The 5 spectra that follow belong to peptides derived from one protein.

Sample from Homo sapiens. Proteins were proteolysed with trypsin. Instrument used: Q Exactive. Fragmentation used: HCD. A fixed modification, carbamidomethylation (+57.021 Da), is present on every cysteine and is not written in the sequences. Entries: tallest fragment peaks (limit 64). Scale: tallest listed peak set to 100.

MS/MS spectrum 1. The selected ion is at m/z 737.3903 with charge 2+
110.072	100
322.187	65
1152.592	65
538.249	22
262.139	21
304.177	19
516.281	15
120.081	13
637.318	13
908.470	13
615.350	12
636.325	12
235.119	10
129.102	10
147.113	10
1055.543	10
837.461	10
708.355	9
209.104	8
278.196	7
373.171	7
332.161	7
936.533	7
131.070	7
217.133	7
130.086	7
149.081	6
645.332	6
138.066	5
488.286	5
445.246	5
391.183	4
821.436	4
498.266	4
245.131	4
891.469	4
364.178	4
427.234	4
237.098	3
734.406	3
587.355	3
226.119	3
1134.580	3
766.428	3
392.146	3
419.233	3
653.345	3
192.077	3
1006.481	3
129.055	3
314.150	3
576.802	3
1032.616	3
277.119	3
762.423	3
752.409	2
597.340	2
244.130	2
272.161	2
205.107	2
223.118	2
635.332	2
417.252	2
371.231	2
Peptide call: LAHPFSLAVFEDK - 99%
Fragment matches:
110.072	100 imm H
322.187	65 b3
1152.592	65 y10
538.249	22 y4
262.139	21 y2
304.177	19 b3-H2O
516.281	15 internal-PFSLA
120.081	13 imm F
637.318	13 y5
908.470	13 y8
615.350	12 internal-PFSLAV
636.325	12 y11-H2O++
235.119	10 internal-HP
129.102	10 y1-H2O
147.113	10 y1
1055.543	10 y9
837.461	10 b8
708.355	9 y6
209.104	8 internal-AH
278.196	7 ?
373.171	7 y3-H2O
332.161	7 internal-PFS
936.533	7 b9
131.070	7 ?
217.133	7 ?
130.086	7 y1-NH3
149.081	6 ?
645.332	6 y11++
138.066	5 ?
488.286	5 ?
445.246	5 internal-PFSL
391.183	4 y3
821.436	4 y7
498.266	4 ?
245.131	4 ?
891.469	4 ?
364.178	4 ?
427.234	4 ?
237.098	3 ?
734.406	3 ?
587.355	3 ?
226.119	3 ?
1134.580	3 y10-H2O
766.428	3 b7
392.146	3 internal-FED
419.233	3 b4
653.345	3 b6
192.077	3 ?
1006.481	3 ?
129.055	3 ?
314.150	3 internal-PFS-H2O
576.802	3 y10++
1032.616	3 ?
277.119	3 internal-FE
762.423	3 ?
752.409	2 ?
597.340	2 ?
244.130	2 y2-H2O
272.161	2 internal-SLA
205.107	2 ?
223.118	2 ?
635.332	2 b6-H2O
417.252	2 ?
371.231	2 internal-SLAV

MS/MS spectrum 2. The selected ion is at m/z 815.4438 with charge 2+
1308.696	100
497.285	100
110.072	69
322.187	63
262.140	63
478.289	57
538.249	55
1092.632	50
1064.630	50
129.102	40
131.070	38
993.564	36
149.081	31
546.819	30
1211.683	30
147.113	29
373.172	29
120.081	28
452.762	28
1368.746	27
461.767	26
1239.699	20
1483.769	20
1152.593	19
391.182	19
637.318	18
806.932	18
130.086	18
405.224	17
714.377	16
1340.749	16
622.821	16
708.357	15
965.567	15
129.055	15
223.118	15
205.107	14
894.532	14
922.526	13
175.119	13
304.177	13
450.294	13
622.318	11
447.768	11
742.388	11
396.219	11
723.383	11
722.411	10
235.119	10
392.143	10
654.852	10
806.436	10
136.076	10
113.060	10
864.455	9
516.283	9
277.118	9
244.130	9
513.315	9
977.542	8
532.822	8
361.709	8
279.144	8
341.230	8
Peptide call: RLAHPFSLAVFEDK - 99%
Fragment matches:
1308.696	100 ?
497.285	100 b9++
110.072	69 imm H
322.187	63 internal-LAH
262.140	63 y2
478.289	57 b4
538.249	55 y4
1092.632	50 b10
1064.630	50 a10
129.102	40 y1-H2O
131.070	38 ?
993.564	36 b9
149.081	31 ?
546.819	30 b10++
1211.683	30 ?
147.113	29 y1
373.172	29 y3-H2O
120.081	28 imm F
452.762	28 b8-H2O++
1368.746	27 b12
461.767	26 b8++
1239.699	20 b11
1483.769	20 b13
1152.593	19 y10
391.182	19 y3
637.318	18 y5
806.932	18 precursor-NH3++
130.086	18 y1-NH3
405.224	17 b7++
714.377	16 ?
1340.749	16 a12
622.821	16 ?
708.357	15 y6
965.567	15 a9
129.055	15 ?
223.118	15 ?
205.107	14 ?
894.532	14 a8
922.526	13 b8
175.119	13 ?
304.177	13 ?
450.294	13 a4
622.318	11 ?
447.768	11 ?
742.388	11 b13++
396.219	11 b7-H2O++
723.383	11 ?
722.411	10 b6
235.119	10 internal-HP
392.143	10 internal-FED
654.852	10 ?
806.436	10 precursor-H2O++
136.076	10 ?
113.060	10 ?
864.455	9 ?
516.283	9 internal-PFSLA
277.118	9 internal-FE
244.130	9 y2-H2O
513.315	9 ?
977.542	8 ?
532.822	8 ?
361.709	8 ?
279.144	8 ?
341.230	8 b3

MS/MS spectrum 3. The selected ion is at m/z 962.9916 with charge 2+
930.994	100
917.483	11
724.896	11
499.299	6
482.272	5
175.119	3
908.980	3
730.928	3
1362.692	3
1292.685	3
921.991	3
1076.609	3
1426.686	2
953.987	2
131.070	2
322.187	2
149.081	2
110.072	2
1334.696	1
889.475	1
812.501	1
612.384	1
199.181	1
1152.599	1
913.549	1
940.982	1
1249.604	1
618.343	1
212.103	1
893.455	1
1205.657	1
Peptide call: M(ox)TLDRSEYTSLIPNLR - 99%
Fragment matches:
930.994	100 precursor-CH4SO++
917.483	11 ?
724.896	11 y12++
499.299	6 y4
482.272	5 y4-NH3
175.119	3 y1
908.980	3 ?
730.928	3 ?
1362.692	3 b12-CH4SO
1292.685	3 y11
921.991	3 ?
1076.609	3 y9
1426.686	2 b12
953.987	2 precursor-H2O++
131.070	2 ?
322.187	2 ?
149.081	2 ?
110.072	2 ?
1334.696	1 ?
889.475	1 y15++
812.501	1 y7
612.384	1 y5
199.181	1 ?
1152.599	1 ?
913.549	1 y8
940.982	1 ?
1249.604	1 b11-CH4SO
618.343	1 ?
212.103	1 ?
893.455	1 ?
1205.657	1 y10

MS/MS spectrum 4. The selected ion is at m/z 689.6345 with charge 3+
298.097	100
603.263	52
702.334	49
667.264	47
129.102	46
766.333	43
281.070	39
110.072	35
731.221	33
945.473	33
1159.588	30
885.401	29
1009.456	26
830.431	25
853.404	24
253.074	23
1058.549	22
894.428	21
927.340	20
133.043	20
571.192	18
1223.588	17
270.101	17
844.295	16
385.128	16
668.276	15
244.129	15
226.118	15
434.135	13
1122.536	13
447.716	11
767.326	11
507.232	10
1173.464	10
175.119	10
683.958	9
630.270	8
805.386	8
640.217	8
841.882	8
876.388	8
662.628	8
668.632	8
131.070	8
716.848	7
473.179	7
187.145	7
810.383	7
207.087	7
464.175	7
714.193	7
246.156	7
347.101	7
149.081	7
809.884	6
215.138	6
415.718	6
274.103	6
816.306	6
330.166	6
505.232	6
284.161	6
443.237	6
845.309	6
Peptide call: CHSGECITLDKVCNM(ox)AR - 99%
Fragment matches:
298.097	100 b2
603.263	52 y5-CH4SO
702.334	49 y6-CH4SO
667.264	47 y5
129.102	46 ?
766.333	43 y6
281.070	39 ?
110.072	35 imm H
731.221	33 b6
945.473	33 ?
1159.588	30 y10-CH4SO
885.401	29 y15++
1009.456	26 y8
830.431	25 y7-CH4SO
853.404	24 y15-CH4SO++
253.074	23 ?
1058.549	22 ?
894.428	21 y7
927.340	20 b8-H2O
133.043	20 a1
571.192	18 b5
1223.588	17 y10
270.101	17 a2
844.295	16 ?
385.128	16 b3
668.276	15 ?
244.129	15 internal-DK
226.118	15 ?
434.135	13 internal-SGEC
1122.536	13 y9
447.716	11 y7++
767.326	11 ?
507.232	10 y4
1173.464	10 b10
175.119	10 y1
683.958	9 precursor-NH3+++
630.270	8 ?
805.386	8 ?
640.217	8 ?
841.882	8 y14++
876.388	8 y15-H2O++
662.628	8 ?
668.632	8 ?
131.070	8 ?
716.848	7 ?
473.179	7 b8++
187.145	7 internal-IT-CO
810.383	7 y14-CH4SO++ isotope
207.087	7 ?
464.175	7 b8-H2O++
714.193	7 ?
246.156	7 y2
347.101	7 internal-GEC
149.081	7 ?
809.884	6 y14-CH4SO++
215.138	6 internal-IT
415.718	6 y7-CH4SO++
274.103	6 internal-SGE
816.306	6 ?
330.166	6 internal-TLD
505.232	6 y8++
284.161	6 ?
443.237	6 y4-CH4SO
845.309	6 ?

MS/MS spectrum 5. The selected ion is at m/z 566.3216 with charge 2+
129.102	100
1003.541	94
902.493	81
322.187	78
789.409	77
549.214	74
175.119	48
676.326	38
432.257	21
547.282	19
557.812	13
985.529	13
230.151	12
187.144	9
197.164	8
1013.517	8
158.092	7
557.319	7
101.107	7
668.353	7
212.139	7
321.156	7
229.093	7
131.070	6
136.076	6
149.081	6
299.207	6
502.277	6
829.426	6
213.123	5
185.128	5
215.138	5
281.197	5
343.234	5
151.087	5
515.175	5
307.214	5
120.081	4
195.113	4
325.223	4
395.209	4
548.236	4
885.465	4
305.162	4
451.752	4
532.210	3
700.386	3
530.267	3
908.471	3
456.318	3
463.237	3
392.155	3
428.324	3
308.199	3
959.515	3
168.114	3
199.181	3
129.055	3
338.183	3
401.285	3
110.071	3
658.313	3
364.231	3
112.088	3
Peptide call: KTILEDEKR - 99%
Fragment matches:
129.102	100 ?
1003.541	94 y8
902.493	81 y7
322.187	78 ?
789.409	77 y6
549.214	74 ?
175.119	48 y1
676.326	38 y5
432.257	21 y3
547.282	19 y4
557.812	13 precursor-NH3++
985.529	13 y8-H2O
230.151	12 b2
187.144	9 internal-TI-CO
197.164	8 ?
1013.517	8 ?
158.092	7 y1-NH3
557.319	7 precursor-H2O++
101.107	7 a1
668.353	7 ?
212.139	7 b2-H2O
321.156	7 ?
229.093	7 ?
131.070	6 ?
136.076	6 ?
149.081	6 ?
299.207	6 ?
502.277	6 y8++
829.426	6 b7
213.123	5 b2-NH3
185.128	5 ?
215.138	5 internal-TI
281.197	5 ?
343.234	5 b3
151.087	5 ?
515.175	5 ?
307.214	5 ?
120.081	4 ?
195.113	4 ?
325.223	4 b3-H2O
395.209	4 y6++
548.236	4 ?
885.465	4 y7-NH3
305.162	4 ?
451.752	4 y7++
532.210	3 ?
700.386	3 b6
530.267	3 ?
908.471	3 ?
456.318	3 b4
463.237	3 ?
392.155	3 ?
428.324	3 a4
308.199	3 ?
959.515	3 ?
168.114	3 ?
199.181	3 ?
129.055	3 ?
338.183	3 ?
401.285	3 ?
110.071	3 ?
658.313	3 y5-H2O
364.231	3 ?
112.088	3 imm R-NH3

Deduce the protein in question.
Low-density lipoprotein receptor (LDLR, P01130).

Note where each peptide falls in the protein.
CHSGECITLDKVCNMAR (284-300), MTLDRSEYTSLIPNLR (412-427), KTILEDEKR (596-604), RLAHPFSLAVFEDK (604-617), LAHPFSLAVFEDK (605-617).

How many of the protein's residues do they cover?
55 of 860 residues (6%).